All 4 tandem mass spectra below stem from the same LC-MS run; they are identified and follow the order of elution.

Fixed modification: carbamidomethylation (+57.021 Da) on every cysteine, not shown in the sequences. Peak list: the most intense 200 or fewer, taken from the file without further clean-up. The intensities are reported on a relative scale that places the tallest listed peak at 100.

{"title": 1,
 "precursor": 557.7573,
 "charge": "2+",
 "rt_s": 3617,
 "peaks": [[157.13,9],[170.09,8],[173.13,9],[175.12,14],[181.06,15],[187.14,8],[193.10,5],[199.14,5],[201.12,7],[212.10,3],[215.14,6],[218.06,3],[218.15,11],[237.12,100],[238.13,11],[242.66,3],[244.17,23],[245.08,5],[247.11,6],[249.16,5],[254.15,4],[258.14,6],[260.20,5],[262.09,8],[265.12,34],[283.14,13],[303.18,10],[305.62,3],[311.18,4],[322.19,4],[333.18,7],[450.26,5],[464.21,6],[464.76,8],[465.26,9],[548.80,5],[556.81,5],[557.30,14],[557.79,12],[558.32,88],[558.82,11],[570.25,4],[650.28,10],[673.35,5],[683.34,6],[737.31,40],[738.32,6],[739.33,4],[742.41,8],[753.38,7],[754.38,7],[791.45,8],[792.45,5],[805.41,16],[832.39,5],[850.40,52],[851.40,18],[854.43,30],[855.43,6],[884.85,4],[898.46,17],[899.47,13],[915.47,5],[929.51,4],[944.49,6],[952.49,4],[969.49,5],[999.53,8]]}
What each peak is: 218.15 = y2 +AK | 333.18 = y3 +D | 464.21 = y4 +M | 650.28 = y6 +GE | 737.31 = y7 +S | 850.40 = y8 +L | 265.12 = b2 +TY | 201.12 = y2-17 | 832.39 = y8-18 | 247.11 = b2-18 | 237.12 = a2 | 258.14 = LSG internal | 238.13 = a2 isotope | 851.40 = y8 isotope
Leading candidate: TYLSGEMDAK
Certainty: almost certain
Modified residues: none
Stretches of unproven order: T1-Y2, G5-E6, A9-K10

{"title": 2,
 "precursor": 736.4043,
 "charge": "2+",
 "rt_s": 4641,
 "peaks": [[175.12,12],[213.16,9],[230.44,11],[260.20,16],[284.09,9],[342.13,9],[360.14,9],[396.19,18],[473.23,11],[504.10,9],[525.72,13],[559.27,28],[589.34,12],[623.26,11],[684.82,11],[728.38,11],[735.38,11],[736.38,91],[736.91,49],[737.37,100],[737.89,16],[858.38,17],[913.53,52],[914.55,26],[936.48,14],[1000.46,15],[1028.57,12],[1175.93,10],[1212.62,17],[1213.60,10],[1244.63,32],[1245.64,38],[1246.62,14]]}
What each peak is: 260.20 = y2 +IK | 913.53 = y8 | 1028.57 = y9 +D | 1244.63 = y11 +SE | 559.27 = b5 | 1212.62 = b11 | 342.13 = EDP internal | 1245.64 = y11 isotope
Leading candidate: KVSEDPQVESLIK
Certainty: highly likely
Modified residues: none
Stretches of unproven order: K1-V2, S3-E4, P6-L11, I12-K13

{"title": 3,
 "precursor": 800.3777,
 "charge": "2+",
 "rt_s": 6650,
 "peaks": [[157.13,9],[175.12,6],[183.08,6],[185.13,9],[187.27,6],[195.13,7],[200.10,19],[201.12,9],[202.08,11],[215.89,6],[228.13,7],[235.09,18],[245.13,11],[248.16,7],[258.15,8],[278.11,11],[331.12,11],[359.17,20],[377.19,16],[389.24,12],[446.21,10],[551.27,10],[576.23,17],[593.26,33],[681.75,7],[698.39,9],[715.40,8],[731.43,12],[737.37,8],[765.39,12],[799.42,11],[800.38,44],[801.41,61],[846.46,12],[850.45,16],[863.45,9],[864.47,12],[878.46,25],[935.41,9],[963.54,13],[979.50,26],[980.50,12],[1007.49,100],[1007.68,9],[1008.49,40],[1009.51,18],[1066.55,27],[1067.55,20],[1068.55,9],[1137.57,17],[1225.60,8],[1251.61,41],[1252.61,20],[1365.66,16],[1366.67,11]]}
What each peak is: 235.09 = y2 +SE | 593.26 = y5 +PFN | 377.19 = b3 +GYR | 878.46 = b7 | 1007.49 = b8 +E | 1251.61 = b10 +PF | 1365.66 = b11 +N | 331.12 = y3-18 | 576.23 = y5-17 | 979.50 = a8 | 202.08 = NS internal | 245.13 = PF internal | 359.17 = PFN internal | 446.21 = PFNS internal | 980.50 = a8 isotope | 1008.49 = b8 isotope | 1252.61 = b10 isotope | 1366.67 = b11 isotope
Leading candidate: GYRPQLYEPFNSE
Certainty: highly likely
Modified residues: none
Stretches of unproven order: G1-R3, P4-Y7, P9-F10, S12-E13

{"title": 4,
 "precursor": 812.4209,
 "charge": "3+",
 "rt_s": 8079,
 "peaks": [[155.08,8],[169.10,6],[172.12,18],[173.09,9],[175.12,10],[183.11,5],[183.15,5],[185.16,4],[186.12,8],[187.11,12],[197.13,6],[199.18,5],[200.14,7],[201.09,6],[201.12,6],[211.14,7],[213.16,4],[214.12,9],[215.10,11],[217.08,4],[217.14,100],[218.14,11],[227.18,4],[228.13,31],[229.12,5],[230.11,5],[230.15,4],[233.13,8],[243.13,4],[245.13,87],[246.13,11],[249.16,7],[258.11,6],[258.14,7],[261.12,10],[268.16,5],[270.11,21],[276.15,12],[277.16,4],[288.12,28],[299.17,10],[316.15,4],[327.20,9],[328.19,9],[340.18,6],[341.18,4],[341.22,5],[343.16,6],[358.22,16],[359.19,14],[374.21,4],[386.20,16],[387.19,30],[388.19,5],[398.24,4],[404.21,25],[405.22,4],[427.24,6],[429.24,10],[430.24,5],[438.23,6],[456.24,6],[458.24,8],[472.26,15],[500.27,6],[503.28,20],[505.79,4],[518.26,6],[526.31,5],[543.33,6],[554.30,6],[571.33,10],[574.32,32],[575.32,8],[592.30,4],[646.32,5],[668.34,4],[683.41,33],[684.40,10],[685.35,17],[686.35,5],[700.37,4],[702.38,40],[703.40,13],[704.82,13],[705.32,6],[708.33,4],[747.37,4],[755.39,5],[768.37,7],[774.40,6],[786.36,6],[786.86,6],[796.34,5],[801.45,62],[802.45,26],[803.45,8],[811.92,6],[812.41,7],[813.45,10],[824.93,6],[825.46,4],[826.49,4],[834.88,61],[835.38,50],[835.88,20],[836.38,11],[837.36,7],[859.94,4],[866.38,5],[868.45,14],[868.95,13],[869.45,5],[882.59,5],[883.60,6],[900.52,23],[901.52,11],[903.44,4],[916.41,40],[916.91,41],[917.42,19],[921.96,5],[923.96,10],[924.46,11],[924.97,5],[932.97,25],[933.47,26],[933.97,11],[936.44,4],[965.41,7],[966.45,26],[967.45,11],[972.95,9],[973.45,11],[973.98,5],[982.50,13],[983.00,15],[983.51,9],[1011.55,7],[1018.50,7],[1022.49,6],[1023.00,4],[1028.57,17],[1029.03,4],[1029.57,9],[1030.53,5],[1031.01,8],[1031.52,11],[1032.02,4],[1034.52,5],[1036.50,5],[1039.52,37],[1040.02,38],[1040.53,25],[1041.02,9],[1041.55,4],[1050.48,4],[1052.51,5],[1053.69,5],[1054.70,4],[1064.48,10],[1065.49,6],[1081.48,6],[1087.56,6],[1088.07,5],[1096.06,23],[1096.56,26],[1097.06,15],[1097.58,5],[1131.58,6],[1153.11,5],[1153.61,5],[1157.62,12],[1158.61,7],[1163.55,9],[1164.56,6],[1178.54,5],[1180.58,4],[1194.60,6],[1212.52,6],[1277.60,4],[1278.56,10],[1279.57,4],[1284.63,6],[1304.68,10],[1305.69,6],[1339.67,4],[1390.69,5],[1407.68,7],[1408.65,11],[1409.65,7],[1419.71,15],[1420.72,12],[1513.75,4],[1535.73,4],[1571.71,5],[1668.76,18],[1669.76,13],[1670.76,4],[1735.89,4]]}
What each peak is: 276.15 = y2 +EK | 404.21 = y3 +Q | 503.28 = y4 +V | 574.32 = y5 +A | 702.38 = y6 +Q | 801.45 = y7 +V | 900.52 = y8 +V | 1028.57 = y9 +Q | 1157.62 = y10 +E | 1304.68 = y11 +F | 1419.71 = y12 +D | 824.93 = y14^2+ +TK | 1735.89 = y15 +S | 868.45 = y15^2+ | 932.97 = y16^2+ +E | 982.50 = y17^2+ +V | 1039.52 = y18^2+ +N | 1096.06 = y19^2+ +I | 245.13 = b2 +ML | 358.22 = b3 +I | 472.26 = b4 +N | 571.33 = b5 +V | 700.37 = b6 +E | 1131.58 = b10 | 1407.68 = b12 +FE | 1535.73 = b13 +Q | 768.37 = b13^2+ | 258.14 = y2-18 | 386.20 = y3-18 | 387.19 = y3-17 | 685.35 = y6-17 | 1011.55 = y9-17 | 505.79 = y9-18^2+ | 859.94 = y15-17^2+ | 923.96 = y16-18^2+ | 973.98 = y17-17^2+ | 1031.01 = y18-17^2+ | 1087.56 = y19-17^2+ | 554.30 = b5-17 | 217.14 = a2 | 543.33 = a5 | 186.12 = NV-28 internal | 199.18 = LI-28 internal | 200.14 = IN-28 internal | 214.12 = NV internal | 217.08 = ES internal | 227.18 = LI internal | 228.13 = IN internal | 230.11 = EQ-28 internal | 230.15 = TK internal | 258.11 = EQ internal | 299.17 = VQA internal | 316.15 = VES internal | 327.20 = INV internal | 341.22 = LIN internal | 398.24 = VVQA internal | 218.14 = a2 isotope | 246.13 = b2 isotope | 277.16 = y2 isotope | 388.19 = y3-17 isotope | 405.22 = y3 isotope | 575.32 = y5 isotope | 686.35 = y6-17 isotope | 802.45 = y7 isotope | 803.45 = y7 2nd isotope | 868.95 = y15^2+ isotope | 869.45 = y15^2+ 2nd isotope | 901.52 = y8 isotope | 924.46 = y16-18^2+ isotope | 924.97 = y16-18^2+ 2nd isotope | 933.47 = y16^2+ isotope | 933.97 = y16^2+ 2nd isotope | 983.00 = y17^2+ isotope | 983.51 = y17^2+ 2nd isotope | 1029.57 = y9 isotope | 1031.52 = y18-17^2+ isotope | 1032.02 = y18-17^2+ 2nd isotope | 1040.02 = y18^2+ isotope | 1040.53 = y18^2+ 2nd isotope | 1041.02 = y18^2+ 3rd isotope | 1088.07 = y19-17^2+ isotope | 1096.56 = y19^2+ isotope | 1097.06 = y19^2+ 2nd isotope | 1158.61 = y10 isotope | 1305.69 = y11 isotope | 1420.72 = y12 isotope
Leading candidate: MLINVESTKDFEQVVQAVQEK
Certainty: almost certain
Modified residues: none
Stretches of unproven order: M1-L2, T8-K9, E20-K21
Another precursor seems to contribute: EVNLKPYWYPLEA, 2+, precursor 811.42. Ions: 229.12 = b2 | 343.16 = b3 | 429.24 = y4 | 456.24 = b4 | 592.30 = y5 | 1030.53 = b8

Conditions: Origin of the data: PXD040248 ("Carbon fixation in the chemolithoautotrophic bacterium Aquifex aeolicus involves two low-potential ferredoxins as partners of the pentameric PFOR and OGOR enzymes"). The sample analysed here came from Aquifex aeolicus. Conditions of this sample: strain: VF5; material: cells; medium: SME mineral medium with thiosulfate under H2/CO2; time: late exponential phase; extract: total protein extract (5% SDS), S-Trap digestion. Protease used: trypsin. Instrument and fragmentation method: Q Exactive, HCD.